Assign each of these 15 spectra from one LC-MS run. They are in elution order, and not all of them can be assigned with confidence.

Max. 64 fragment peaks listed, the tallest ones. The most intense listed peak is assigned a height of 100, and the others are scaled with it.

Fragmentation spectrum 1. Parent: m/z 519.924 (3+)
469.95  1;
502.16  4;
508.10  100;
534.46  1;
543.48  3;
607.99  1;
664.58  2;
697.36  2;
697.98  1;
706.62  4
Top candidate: ETLEFHHDKHHK [90%]
Share of listed intensity explained: 4%; Bonds covered: 1 of 11; Precursor neutral mass: 1556.750 Da; Order not fixed by the main ion series: E1-E4, F5-K12
Fragment ions: 543.48 (y8^2); 697.36 (b11-H2O^2)

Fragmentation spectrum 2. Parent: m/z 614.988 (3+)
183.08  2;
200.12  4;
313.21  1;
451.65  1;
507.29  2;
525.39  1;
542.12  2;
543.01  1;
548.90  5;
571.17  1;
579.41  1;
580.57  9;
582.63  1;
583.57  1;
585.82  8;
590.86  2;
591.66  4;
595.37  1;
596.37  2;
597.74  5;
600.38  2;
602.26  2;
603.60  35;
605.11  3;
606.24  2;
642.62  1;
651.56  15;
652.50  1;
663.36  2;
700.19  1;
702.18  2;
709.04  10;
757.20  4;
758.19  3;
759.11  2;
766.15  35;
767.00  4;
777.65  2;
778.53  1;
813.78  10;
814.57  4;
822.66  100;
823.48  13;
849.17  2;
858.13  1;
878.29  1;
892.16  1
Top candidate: AQLNDAAPRKDNAPAYK [99%]
Share of listed intensity explained: 63%; Bonds covered: 7 of 16; Precursor neutral mass: 1841.942 Da; Order not fixed by the main ion series: P8-D11, N12-K17
Fragment ions: 822.66 (y15^2); 766.15 (y14^2); 651.56 (y12^2); 813.78 (y15-H2O^2 or y15-NH3^2); 709.04 (y13^2); 580.57 (y10^2); 548.90 (y15^3); 200.12 (b2); 591.66 (y16^3); 663.36 (y6); 590.86 (b11^2); 596.37 (b6-NH3)

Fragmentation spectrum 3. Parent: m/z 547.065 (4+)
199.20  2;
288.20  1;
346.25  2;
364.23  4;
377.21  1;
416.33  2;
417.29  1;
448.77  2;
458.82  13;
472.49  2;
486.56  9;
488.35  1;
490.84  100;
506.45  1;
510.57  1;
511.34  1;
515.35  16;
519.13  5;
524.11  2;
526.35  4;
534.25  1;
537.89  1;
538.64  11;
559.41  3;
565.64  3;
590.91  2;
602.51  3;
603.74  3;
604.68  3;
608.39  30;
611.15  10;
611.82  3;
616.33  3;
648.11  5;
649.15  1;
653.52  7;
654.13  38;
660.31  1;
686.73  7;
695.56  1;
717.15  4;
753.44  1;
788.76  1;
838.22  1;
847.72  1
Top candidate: LIHFVPRDNIVQHAELRK [99%]
Share of listed intensity explained: 60%; Bonds covered: 5 of 17; Precursor neutral mass: 2184.231 Da; Order not fixed by the main ion series: F4-I10, V11-Q12, A14-K18
Fragment ions: 490.84 (y8^2); 654.13 (y16^3); 608.39 (y15^3); 538.64 (y9-H2O^2 or b9-NH3^2); 717.15 (b12^2); 364.23 (b3); 616.33 (y5)

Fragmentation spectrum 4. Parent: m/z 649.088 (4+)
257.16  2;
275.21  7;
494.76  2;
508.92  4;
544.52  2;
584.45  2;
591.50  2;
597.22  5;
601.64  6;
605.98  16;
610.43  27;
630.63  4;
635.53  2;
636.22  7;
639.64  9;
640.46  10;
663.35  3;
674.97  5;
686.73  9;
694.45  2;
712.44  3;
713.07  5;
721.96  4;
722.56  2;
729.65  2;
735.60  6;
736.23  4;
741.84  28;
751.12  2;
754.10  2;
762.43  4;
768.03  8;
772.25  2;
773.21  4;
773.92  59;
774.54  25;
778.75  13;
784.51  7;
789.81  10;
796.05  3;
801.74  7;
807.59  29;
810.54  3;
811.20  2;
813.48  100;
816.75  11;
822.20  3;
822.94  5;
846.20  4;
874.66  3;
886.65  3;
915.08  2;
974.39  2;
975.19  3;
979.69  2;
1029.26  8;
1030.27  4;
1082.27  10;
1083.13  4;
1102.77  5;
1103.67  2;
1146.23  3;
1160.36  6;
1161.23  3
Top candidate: GVSQSLGHHIANDAIRDWVFDKK [99%]
Share of listed intensity explained: 51%; Bonds covered: 9 of 22; Precursor neutral mass: 2592.323 Da; Order not fixed by the main ion series: G1-V2, S3-H8, H9-I10, N12-D13, A14-W18, F20-D21
Fragment ions: 813.48 (y21^3); 773.92 (b21^3); 741.84 (b15-H2O^2 or y19^3); 610.43 (y15^3); 816.75 (b22^3); 789.81 (y13^2); 686.73 (b19^3); 639.64 (y10^2); 1029.26 (b19^2); 275.21 (y2); 754.10 (y12^2); 979.69 (b18^2); 257.16 (y2-H2O)

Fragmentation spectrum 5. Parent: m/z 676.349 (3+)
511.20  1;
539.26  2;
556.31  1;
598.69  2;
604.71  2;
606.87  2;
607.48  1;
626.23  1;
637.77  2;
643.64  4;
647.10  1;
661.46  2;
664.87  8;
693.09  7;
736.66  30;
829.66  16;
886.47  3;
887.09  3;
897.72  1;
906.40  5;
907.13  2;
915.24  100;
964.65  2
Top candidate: VVGNWSGDATLAEVERAPR [90%]
Share of listed intensity explained: 78%; Bonds covered: 4 of 18; Precursor neutral mass: 2026.025 Da; Order not fixed by the main ion series: G3-N4, G7-R19
Fragment ions: 915.24 (y17^2); 736.66 (y14^2); 829.66 (y15^2); 693.09 (y13^2); 539.26 (b5-NH3)

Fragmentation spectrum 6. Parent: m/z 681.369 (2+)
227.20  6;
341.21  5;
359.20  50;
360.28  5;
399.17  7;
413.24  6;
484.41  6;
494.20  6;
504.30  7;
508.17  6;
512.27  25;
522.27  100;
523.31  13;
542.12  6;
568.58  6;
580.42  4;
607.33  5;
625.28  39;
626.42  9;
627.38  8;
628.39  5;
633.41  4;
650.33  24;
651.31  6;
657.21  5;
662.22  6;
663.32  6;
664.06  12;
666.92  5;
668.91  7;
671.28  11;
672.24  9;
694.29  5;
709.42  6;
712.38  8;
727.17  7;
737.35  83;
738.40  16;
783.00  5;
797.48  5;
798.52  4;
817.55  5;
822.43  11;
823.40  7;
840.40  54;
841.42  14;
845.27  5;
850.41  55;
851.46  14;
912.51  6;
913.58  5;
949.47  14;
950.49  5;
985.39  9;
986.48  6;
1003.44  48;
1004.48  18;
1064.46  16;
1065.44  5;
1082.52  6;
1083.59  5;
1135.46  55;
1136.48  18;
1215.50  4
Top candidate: LIADVLSQYPDK [99%]
Share of listed intensity explained: 80%; Bonds covered: 9 of 11; Precursor neutral mass: 1360.723 Da; Order not fixed by the main ion series: P10-D11
Fragment ions: 522.27 (y4); 737.35 (y6); 1135.46 (y10); 850.41 (y7); 840.40 (b8); 359.20 (y3); 1003.44 (b9); 625.28 (b6 or y11^2); 512.27 (b5); 650.33 (y5); 1004.48 (b9 M+1); 1136.48 (y10 M+1); 1064.46 (y9); 738.40 (y6 M+1); 851.46 (y7 M+1); 841.42 (b8 M+1); 949.47 (y8); 523.31 (y4 M+1); 822.43 (b8-H2O); 985.39 (b9-H2O); 712.38 (b7); 504.30 (y4-H2O); 227.20 (b2); 651.31 (y5 M+1); 413.24 (b4); 484.41 (a5); 1082.52 (b10-H2O); 494.20 (b5-H2O); 607.33 (b6-H2O); 1065.44 (y9 M+1); 341.21 (y3-H2O); 950.49 (y8 M+1); 694.29 (b7-H2O); 360.28 (y3 M+1); 1215.50 (b11)

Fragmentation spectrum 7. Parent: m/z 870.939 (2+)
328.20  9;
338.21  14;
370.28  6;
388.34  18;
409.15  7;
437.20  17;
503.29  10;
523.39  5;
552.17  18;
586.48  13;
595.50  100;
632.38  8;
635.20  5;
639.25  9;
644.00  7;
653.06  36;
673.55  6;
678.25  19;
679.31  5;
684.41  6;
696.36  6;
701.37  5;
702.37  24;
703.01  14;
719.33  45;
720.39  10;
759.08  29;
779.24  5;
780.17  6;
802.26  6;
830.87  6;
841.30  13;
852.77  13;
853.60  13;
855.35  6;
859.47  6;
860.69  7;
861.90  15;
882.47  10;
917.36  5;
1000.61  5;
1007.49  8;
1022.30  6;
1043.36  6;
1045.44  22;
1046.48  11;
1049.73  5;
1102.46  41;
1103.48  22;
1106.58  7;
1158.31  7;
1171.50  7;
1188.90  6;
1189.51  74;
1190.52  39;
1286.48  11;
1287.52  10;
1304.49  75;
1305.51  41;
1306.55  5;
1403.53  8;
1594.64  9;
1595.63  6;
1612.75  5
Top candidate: KFDMIVSSMSITPER [90%]
Share of listed intensity explained: 13%; Bonds covered: 5 of 14; Precursor neutral mass: 1739.863 Da; Order not fixed by the main ion series: F2-I5, S7-M9, S10-P13, E14-R15
Fragment ions: 719.33 (b13^2); 702.37 (y6); 861.90 (prec-H2O^2); 1594.64 (y14-H2O); 1007.49 (y9); 1106.58 (y10); 1595.63 (y14-H2O M+1); 684.41 (y6-H2O); 635.20 (b5); 1612.75 (y14)

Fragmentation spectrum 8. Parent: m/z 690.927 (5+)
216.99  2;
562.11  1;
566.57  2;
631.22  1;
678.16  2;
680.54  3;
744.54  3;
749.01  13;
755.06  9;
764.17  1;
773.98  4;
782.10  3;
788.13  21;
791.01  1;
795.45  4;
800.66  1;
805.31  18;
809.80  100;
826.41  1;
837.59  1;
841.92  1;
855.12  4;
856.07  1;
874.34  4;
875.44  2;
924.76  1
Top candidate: SEGSVPRDFDVPFAHTPAFVGSHVDGYDSMVK [60%]
Precursor neutral mass: 3449.599 Da
Fragment ions: 788.13 (y22^3); 749.01 (y21-H2O^3); 755.06 (y21^3); 855.12 (y16^2)

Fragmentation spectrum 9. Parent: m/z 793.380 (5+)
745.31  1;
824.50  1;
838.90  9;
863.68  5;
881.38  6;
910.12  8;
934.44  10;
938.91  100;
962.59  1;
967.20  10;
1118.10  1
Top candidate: VLDDAVGIDHGFMTTIHSYTGDQPTLDTMHKDLYR [60%]
Precursor neutral mass: 3961.864 Da
Fragment ions: 881.38 (b9-NH3)

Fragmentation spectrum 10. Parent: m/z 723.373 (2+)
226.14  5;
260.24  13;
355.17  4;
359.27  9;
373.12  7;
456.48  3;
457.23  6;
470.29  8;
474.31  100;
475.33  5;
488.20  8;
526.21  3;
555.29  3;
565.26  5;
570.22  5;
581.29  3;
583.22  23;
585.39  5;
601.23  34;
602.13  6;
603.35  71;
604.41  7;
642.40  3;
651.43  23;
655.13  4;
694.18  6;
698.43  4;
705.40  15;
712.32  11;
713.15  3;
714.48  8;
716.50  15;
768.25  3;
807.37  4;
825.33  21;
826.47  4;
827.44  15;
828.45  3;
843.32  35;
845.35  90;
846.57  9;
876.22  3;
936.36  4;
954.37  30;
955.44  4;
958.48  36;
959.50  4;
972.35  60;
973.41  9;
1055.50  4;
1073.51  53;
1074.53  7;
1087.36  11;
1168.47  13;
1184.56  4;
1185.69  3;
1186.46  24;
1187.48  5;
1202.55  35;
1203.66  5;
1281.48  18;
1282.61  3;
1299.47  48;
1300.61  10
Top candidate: GSVEDLELEDVLK [99%]
Share of listed intensity explained: 91%; Bonds covered: 11 of 12; Precursor neutral mass: 1444.731 Da; Order not fixed by the main ion series: G1-S2
Fragment ions: 474.31 (y4); 845.35 (y7); 603.35 (y5); 972.35 (b9); 1073.51 (y9); 1299.47 (b12); 958.48 (y8); 843.32 (b8); 1202.55 (y10); 601.23 (b6); 954.37 (b9-H2O); 1186.46 (b11); 651.43 (y11^2); 583.22 (b6-H2O); 825.33 (b8-H2O); 1281.48 (b12-H2O); 716.50 (y6); 827.44 (y7-H2O); 260.24 (y2); 1168.47 (b11-H2O); 712.32 (b7-H2O); 1087.36 (b10); 1300.61 (b12 M+1); 973.41 (b9 M+1); 359.27 (y3); 488.20 (b5); 714.48 (prec-H2O^2); 373.12 (b4); 1074.53 (y9 M+1); 604.41 (y5 M+1); 457.23 (y4-NH3); 602.13 (b6 M+1); 1187.48 (b11 M+1); 475.33 (y4 M+1); 1203.66 (y10 M+1); 226.14 (b3-H2O); 355.17 (b4-H2O); 959.50 (y8 M+1); 1055.50 (y9-H2O); 955.44 (b9-H2O M+1); 698.43 (y6-H2O); 1184.56 (y10-H2O); 826.47 (b8-H2O M+1); 713.15 (b7-H2O M+1); 1185.69 (y10-H2O M+1); 1282.61 (b12-H2O M+1)

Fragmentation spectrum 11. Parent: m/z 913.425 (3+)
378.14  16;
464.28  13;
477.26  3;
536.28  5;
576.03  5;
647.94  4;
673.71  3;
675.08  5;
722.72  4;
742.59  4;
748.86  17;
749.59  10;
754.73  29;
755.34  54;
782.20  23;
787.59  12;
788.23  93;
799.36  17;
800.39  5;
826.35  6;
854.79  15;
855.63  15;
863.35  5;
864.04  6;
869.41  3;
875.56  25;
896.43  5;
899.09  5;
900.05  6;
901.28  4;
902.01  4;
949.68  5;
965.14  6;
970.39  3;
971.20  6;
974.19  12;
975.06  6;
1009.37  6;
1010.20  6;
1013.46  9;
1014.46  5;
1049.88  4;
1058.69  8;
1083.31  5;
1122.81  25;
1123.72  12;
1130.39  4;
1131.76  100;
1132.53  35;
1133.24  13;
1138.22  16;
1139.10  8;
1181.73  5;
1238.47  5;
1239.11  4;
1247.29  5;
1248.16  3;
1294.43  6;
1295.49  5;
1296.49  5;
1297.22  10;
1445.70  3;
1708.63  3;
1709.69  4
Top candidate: DFDVPFAHTPAFVGSHVDGYDSMVK [99%]
Share of listed intensity explained: 53%; Bonds covered: 10 of 24; Precursor neutral mass: 2737.253 Da; Order not fixed by the main ion series: D1-D3, P5-F6, H8-V13, G14-H16, V17-D18, G19-D21, V24-K25
Fragment ions: 1131.76 (y21^2); 788.23 (b22^3); 754.73 (y21^3); 1122.81 (y21-H2O^2); 799.36 (y7); 748.86 (y21-H2O^3); 1138.22 (b21^2); 378.14 (b3); 854.79 (y16^2 or b16-H2O^2); 464.28 (y4); 974.19 (y18^2); 1013.46 (y9); 1294.43 (y12); 1009.37 (y19^2); 1295.49 (y12 M+1); 1247.29 (b23^2); 1014.46 (y9 M+1); 863.35 (b16^2); 800.39 (y7 M+1); 647.94 (y12^2); 970.39 (b18^2); 477.26 (b4)

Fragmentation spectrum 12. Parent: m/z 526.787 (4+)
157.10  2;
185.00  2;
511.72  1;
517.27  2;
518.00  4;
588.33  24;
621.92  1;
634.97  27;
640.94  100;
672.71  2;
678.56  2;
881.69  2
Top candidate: ALGTPMFADAIKEAVAWGKK [90%]
Share of listed intensity explained: 93%; Bonds covered: 2 of 19; Precursor neutral mass: 2103.119 Da; Order not fixed by the main ion series: A1-L2, G3-T4, P5-K20
Fragment ions: 640.94 (y18^3); 634.97 (y18-H2O^3); 588.33 (y16^3); 881.69 (y16^2); 185.00 (b2); 157.10 (a2)

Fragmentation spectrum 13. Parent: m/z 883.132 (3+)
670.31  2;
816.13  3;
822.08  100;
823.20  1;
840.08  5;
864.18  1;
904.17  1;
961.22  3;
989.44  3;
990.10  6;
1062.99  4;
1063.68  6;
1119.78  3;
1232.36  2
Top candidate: AIPQLFGDGWVVVGDAAQLNNAVHR [90%]
Share of listed intensity explained: 83%; Bonds covered: 4 of 24; Precursor neutral mass: 2646.374 Da; Order not fixed by the main ion series: A1-I2, P3-Q4, G7-R25
Fragment ions: 822.08 (y23^3); 840.08 (b17-H2O^2); 1062.99 (y20^2); 989.44 (y19^2); 1119.78 (y21^2); 670.31 (b6)

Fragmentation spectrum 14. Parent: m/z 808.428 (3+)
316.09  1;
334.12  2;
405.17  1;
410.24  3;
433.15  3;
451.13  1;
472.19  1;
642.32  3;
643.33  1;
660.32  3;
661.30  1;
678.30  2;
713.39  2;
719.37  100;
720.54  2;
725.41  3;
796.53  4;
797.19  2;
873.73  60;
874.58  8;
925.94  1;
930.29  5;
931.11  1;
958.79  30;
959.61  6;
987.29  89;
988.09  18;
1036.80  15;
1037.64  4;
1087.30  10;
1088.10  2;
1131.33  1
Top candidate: YSTVGGIPLTDLVTMGWVTKER [90%]
Share of listed intensity explained: 82%; Bonds covered: 6 of 21; Precursor neutral mass: 2422.262 Da; Order not fixed by the main ion series: Y1-S2, P8-R22
Fragment ions: 719.37 (y20-H2O^3); 987.29 (y18^2); 873.73 (y15^2); 958.79 (y17^2); 1036.80 (y19^2); 1087.30 (y20^2); 930.29 (y16^2); 725.41 (y20^3); 433.15 (b4-H2O); 334.12 (b3-H2O)

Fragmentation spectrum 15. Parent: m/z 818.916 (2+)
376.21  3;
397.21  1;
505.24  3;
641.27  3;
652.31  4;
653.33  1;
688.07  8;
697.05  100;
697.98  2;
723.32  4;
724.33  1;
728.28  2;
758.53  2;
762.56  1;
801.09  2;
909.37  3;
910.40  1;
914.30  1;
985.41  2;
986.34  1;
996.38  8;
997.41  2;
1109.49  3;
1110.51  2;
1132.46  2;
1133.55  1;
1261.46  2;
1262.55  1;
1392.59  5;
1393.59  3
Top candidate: LMPWLSWAFETQK [99%]
Share of listed intensity explained: 90%; Bonds covered: 8 of 12; Precursor neutral mass: 1635.817 Da; Order not fixed by the main ion series: L1-M2, P3-W4, T11-K13
Fragment ions: 697.05 (y11^2); 996.38 (y8); 1392.59 (y11); 652.31 (y5); 723.32 (y6); 909.37 (y7); 1393.59 (y11 M+1); 641.27 (b5); 1109.49 (y9); 376.21 (y3); 505.24 (y4); 997.41 (y8 M+1); 1261.46 (b10); 985.41 (b8); 1110.51 (y9 M+1); 1132.46 (b9); 728.28 (b6); 910.40 (y7 M+1); 1133.55 (b9 M+1); 653.33 (y5 M+1); 986.34 (b8 M+1); 724.33 (y6 M+1); 1262.55 (b10 M+1)

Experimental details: Digestion of the proteins employed trypsin. Measured on LTQ Orbitrap (CID). Low-resolution MS/MS; allow 0.5 m/z on fragment masses.